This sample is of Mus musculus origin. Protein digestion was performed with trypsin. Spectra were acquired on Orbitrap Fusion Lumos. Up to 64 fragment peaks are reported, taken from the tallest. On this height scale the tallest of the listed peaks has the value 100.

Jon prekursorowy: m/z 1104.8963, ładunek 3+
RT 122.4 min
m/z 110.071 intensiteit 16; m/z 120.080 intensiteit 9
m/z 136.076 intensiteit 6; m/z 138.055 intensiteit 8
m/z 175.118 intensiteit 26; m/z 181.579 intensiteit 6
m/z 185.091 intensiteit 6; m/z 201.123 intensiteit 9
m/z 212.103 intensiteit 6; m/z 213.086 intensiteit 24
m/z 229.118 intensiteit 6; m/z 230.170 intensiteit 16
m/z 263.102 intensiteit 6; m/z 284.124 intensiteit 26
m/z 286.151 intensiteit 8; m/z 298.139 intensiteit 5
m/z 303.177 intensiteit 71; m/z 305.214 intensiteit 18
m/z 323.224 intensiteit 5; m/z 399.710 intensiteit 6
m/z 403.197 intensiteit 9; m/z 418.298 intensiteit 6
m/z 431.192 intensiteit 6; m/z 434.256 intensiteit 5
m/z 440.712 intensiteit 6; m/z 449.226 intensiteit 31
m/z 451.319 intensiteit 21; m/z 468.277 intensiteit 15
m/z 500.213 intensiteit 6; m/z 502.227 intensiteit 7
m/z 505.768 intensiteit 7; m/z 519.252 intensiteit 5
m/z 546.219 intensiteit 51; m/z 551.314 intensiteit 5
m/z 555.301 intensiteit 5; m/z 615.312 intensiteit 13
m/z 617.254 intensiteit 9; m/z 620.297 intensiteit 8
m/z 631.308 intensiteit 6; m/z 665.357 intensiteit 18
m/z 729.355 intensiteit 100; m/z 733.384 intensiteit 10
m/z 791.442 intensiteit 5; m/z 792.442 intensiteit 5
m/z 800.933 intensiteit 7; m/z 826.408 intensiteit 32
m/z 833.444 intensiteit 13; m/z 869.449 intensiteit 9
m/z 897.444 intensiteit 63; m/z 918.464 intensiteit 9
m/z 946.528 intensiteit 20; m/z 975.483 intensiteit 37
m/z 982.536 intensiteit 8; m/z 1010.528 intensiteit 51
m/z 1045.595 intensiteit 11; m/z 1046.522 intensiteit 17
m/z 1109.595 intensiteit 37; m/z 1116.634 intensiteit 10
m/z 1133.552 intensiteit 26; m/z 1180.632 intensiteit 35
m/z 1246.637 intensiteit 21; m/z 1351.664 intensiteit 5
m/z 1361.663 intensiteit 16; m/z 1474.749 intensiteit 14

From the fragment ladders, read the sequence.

In neutral form, the 3+ precursor at m/z 1104.8963 has a mass of 3311.667 Da.

With water plus a proton (19.018) as the starting point, the y ladder from the C-terminus reads:
y1 175.118: +156.100 = R
y2 303.177: +128.059 = Q
y4 519.252: +216.075 = a gap, perhaps D + T, or E + S
y5 620.297: +101.045 = T
y6 733.384: +113.087 = L/I
y8 918.464: +185.080 = a gap, perhaps A + N, or G + Q
y9 975.483: +57.019 = G
y10 1046.522: +71.039 = A
y11 1133.552: +87.030 = S
y12 1246.637: +113.085 = L/I
y13 1361.663: +115.026 = D
y14 1474.749: +113.086 = L/I
Whole peptide (MH+) minus the last y ion: 1837.93 = residues left unassigned

b series, read from the N-terminus, starting from a proton (1.007):
b1 468.277: +467.270 = Y with the terminal +304.21
b2 615.312: +147.035 = M(+15.99)
b3 729.355: +114.043 = N
b4 826.408: +97.053 = P
b5 897.444: +71.036 = A
b6 1010.528: +113.084 = L/I
b7 1109.595: +99.067 = V
b8 1180.632: +71.037 = A

The complement of y 1474.749 lies 658.30 from b 1180.632: residues left unassigned

Combined: [+304.2071]-YM[+15.9949]NPALVA<gap 658.30>LDLSAG<gap 185.080>LT<gap 216.075>QR. These steps give only the mass of each gap. L stands for leucine or isoleucine, which have the same mass.

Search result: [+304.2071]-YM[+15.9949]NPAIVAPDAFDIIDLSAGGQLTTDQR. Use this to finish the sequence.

658.30: PDAFDI, 658.296 by calculation
185.080: GQ, 185.080 by calculation
216.075: TD, 216.075 by calculation
Whole peptide: calculated 3311.667 Da, measured 3311.667.

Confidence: firm
Peak annotations:
y1	175.118
y2	303.177
y4	519.252
y5	620.297
y6	733.384
y8	918.464
y9	975.483
y10	1046.522
y11	1133.552
y12	1246.637
y13	1361.663
y14	1474.749
b1	468.277
b2	615.312
b3	729.355
b4	826.408
b5	897.444
b6	1010.528
b7	1109.595
b8	1180.632
y2-NH3	286.151
y4-NH3	502.227
b2-CH4SO	551.314
b3-CH4SO	665.357
b5-CH4SO	833.444
b6-CH4SO	946.528
b7-CH4SO	1045.595
b8-CH4SO	1116.634
a5	869.449
a6	982.536
internal-PD-CO	185.091
internal-LS	201.123
internal-NP	212.103
internal-PD	213.086
internal-DI	229.118
internal-FD	263.102
internal-APD	284.124
internal-PDAF	431.192
internal-PDAFD	546.219
F immonium	120.080
Y immonium	136.076
cleaved tag	305.214